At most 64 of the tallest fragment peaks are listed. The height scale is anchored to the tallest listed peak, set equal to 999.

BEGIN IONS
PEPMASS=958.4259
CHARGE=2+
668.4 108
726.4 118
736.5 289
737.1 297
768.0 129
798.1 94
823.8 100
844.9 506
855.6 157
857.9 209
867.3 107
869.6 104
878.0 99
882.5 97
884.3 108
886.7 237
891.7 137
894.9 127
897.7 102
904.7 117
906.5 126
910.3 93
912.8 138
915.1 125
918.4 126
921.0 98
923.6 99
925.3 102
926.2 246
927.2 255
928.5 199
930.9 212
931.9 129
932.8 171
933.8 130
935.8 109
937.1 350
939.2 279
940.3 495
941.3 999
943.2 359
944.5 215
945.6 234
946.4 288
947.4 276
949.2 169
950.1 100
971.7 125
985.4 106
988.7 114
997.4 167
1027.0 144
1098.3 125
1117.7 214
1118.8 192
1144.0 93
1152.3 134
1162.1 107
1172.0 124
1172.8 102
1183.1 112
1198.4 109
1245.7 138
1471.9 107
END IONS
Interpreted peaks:
  726.4 y5+
  855.6 y6+ +E
  1117.7 y8+ +FD
  1245.7 y9+ +K
  1471.9 y11+ +PE
  946.4 b8+
  1118.8 y8+ 13C
Peptide: LDTDPEKFDEYMEQR 90%
Modifications: none
Molecular formula: C82H122N20O31S
Precursor error: +3.5 ppm
Explained intensity: 10%
Backbone bonds with an ion: 6 of 14
Observed mass: 1914.837 Da

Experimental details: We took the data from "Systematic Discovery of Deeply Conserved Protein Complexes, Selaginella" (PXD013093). The material is from Selaginella moellendorffii. For digestion, trypsin was used. Analysis was carried out on Orbitrap Fusion Lumos. Low-resolution MS/MS; allow 0.5 m/z on fragment masses.